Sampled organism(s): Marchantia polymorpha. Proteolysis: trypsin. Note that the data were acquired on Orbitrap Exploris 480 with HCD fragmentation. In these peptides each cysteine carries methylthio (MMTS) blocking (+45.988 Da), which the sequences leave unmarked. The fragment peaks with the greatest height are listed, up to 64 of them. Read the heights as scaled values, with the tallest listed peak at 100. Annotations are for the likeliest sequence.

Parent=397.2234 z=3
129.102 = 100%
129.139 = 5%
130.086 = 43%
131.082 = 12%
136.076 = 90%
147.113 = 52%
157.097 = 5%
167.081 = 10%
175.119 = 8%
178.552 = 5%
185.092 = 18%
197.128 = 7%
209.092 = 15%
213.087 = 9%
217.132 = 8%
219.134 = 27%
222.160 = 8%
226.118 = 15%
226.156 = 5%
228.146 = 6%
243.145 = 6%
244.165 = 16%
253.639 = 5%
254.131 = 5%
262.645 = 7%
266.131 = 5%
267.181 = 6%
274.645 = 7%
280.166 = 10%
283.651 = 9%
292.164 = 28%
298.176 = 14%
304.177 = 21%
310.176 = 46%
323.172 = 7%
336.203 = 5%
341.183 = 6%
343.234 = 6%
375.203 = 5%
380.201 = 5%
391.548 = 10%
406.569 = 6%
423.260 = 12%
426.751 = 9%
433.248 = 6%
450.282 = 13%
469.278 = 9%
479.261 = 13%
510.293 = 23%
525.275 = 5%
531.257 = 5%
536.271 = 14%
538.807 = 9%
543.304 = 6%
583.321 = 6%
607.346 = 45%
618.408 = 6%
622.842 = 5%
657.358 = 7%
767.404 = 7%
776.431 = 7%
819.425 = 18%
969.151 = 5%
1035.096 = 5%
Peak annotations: 147.113 [y1 +K], 310.176 [y2 +Y], 423.260 [y3 +I], 510.293 [y4 +S], 607.346 [y5 +P], 304.177 [y5^2], 819.425 [y7 +PD], 243.145 [b2 +NK], 583.321 [b5 +KPD], 292.164 [b5^2], 767.404 [b7 +PS], 129.102 [y1-H2O], 130.086 [y1-NH3], 226.118 [b2-NH3], 450.282 [b4-H2O], 283.651 [b5-NH3^2], 375.203 [b7-H2O^2], 391.548 [precursor-NH3^3], 157.097 [int PS-CO], 167.081 [int PS-H2O], 185.092 [int PS], 213.087 [int PD], 226.156 [int KP], 280.166 [int PSI-H2O], 298.176 [int PSI], 341.183 [int KPD], 469.278 [int KKPD], 136.076 [imm(Y)]
Sequence: NKKPDPSIYK
Assignment confidence: almost certain
Formula: C54H88N14O16 | Share of listed intensity explained: 69% | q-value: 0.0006